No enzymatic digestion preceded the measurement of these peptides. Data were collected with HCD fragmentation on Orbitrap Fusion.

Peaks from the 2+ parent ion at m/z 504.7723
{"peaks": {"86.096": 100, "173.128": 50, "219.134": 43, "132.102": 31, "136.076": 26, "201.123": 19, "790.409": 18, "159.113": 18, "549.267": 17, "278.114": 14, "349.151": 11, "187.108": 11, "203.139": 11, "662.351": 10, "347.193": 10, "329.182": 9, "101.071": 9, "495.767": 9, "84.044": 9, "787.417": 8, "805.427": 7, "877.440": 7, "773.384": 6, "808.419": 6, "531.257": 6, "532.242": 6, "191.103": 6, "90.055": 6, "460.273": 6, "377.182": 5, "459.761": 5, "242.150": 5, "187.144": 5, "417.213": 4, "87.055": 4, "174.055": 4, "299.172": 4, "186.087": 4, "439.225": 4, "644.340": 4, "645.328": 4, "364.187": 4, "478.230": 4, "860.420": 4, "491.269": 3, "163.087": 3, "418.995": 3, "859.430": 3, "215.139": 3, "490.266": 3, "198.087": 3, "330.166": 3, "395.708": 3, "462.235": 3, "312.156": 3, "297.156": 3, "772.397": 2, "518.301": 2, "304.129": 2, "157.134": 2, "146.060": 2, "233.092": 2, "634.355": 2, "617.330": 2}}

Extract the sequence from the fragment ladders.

The precursor appears at m/z 504.7723 with charge 2+; its neutral mass is 1007.530 Da.

y series, read from the C-terminus, beginning at water plus a proton (19.018):
y1 132.102: +113.084 = L/I
y2 219.134: +87.032 = S
y3 347.193: +128.059 = Q
y4 460.273: +113.080 = L/I
y 808.419: +348.146 = an open gap
From the final y ion to the whole peptide (MH+): 200.12 = a gap that may be L/I + S, or T + V (this step gives no order)

From a start of one proton (1.007), the b ions read from the N-terminal end:
b2 201.123: +200.116 = a gap that may be L/I + S, or T + V (this step gives no order)
b3 364.187: +163.064 = Y
b4 478.230: +114.043 = N
b5 549.267: +71.037 = A
b6 662.351: +113.084 = L/I
b7 790.409: +128.058 = Q
b8 877.440: +87.031 = S
What is left from the last b ion to MH+ less water: 113.09 = L/I

Sequence with mass gaps: (200.116 Da)YNALQSL. L is written for L/I.

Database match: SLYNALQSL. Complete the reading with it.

200.116: SL, 200.116 by calculation
The peptide's calculated mass is 1007.529 Da.

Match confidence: confident
Assignments:
| m/z | ion |
|---|---|
| 132.102 | y1 |
| 219.134 | y2 |
| 347.193 | y3 |
| 460.273 | y4 |
| 808.419 | y7 |
| 201.123 | b2 |
| 364.187 | b3 |
| 478.230 | b4 |
| 549.267 | b5 |
| 662.351 | b6 |
| 790.409 | b7 |
| 877.440 | b8 |
| 329.182 | y3-H2O |
| 330.166 | y3-NH3 |
| 531.257 | b5-H2O |
| 532.242 | b5-NH3 |
| 644.340 | b6-H2O |
| 645.328 | b6-NH3 |
| 772.397 | b7-H2O |
| 773.384 | b7-NH3 |
| 859.430 | b8-H2O |
| 860.420 | b8-NH3 |
| 173.128 | a2 |
| 634.355 | a6 |
| 495.767 | prec-H2O 2+ |
| 186.087 | int NA |
| 242.150 | int LQ |
| 278.114 | int YN |
| 299.172 | int NAL |
| 349.151 | int YNA |
| 462.235 | int LYNA |
| 84.044 | immonium Q-NH3 |
| 86.096 | immonium L/I |
| 87.055 | immonium N |
| 101.071 | immonium Q |
| 136.076 | immonium Y |